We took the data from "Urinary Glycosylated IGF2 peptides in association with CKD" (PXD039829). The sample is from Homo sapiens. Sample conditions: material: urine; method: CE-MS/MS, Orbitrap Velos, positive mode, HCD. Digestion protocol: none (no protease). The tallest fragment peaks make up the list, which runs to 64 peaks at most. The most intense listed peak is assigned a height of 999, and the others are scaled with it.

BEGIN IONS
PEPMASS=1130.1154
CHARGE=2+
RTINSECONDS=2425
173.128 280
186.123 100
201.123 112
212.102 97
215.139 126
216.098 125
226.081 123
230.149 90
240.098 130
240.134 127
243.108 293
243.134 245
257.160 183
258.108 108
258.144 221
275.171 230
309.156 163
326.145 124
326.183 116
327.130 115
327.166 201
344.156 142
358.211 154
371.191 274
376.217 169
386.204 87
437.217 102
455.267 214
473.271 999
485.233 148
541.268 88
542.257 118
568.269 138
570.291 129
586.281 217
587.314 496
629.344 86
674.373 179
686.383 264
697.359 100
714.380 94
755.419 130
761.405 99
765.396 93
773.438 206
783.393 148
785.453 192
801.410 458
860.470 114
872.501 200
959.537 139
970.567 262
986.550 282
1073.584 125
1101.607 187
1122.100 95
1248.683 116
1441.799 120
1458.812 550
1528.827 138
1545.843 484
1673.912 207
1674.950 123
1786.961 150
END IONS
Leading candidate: IEQNTKSPLFMGKVVNPTQK, probability 99%
PTMs: none
Elemental formula: C100H167N27O30S
Calculated mass: 2258.2093 Da
From protein: Alpha-1-antitrypsin (SERPINA1, P01009)
Location: 399-418
Organism: Homo sapiens
Observed mass: 2258.216 Da
Order taken from the database: I1-E2, P8-L9, G12-K13, Q19-K20
Peaks accounted for: 275.17 is y(2) | 376.22 is y(3) | 473.27 is y(4) | 587.31 is y(5) | 686.38 is y(6) | 785.45 is y(7) | 970.57 is y(9) | 1101.61 is y(10) | 1248.68 is y(11) | 1458.81 is y(13) | 1545.84 is y(14) | 243.13 is b(2) | 371.19 is b(3) | 485.23 is b(4) | 586.28 is b(5) | 714.38 is b(6) | 801.41 is b(7) | 1786.96 is b(16) | 257.16 is y(2)-H2O | 258.14 is y(2)-NH3 | 358.21 is y(3)-H2O | 455.27 is y(4)-H2O | 570.29 is y(5)-NH3 | 1441.80 is y(13)-NH3 | 1528.83 is y(14)-NH3 | 568.27 is b(5)-H2O | 697.36 is b(6)-NH3 | 783.39 is b(7)-H2O | 215.14 is a(2) | 186.12 is int GK | 212.10 is int NP | 216.10 is int NT | 230.15 is int TK | 240.10 is int EQ-H2O | 243.11 is int QN | 258.11 is int EQ | 309.16 is int PTQ-H2O | 326.15 is int QNT-H2O | 327.17 is int PTQ | 344.16 is int QNT | 674.37 is int PLFMGK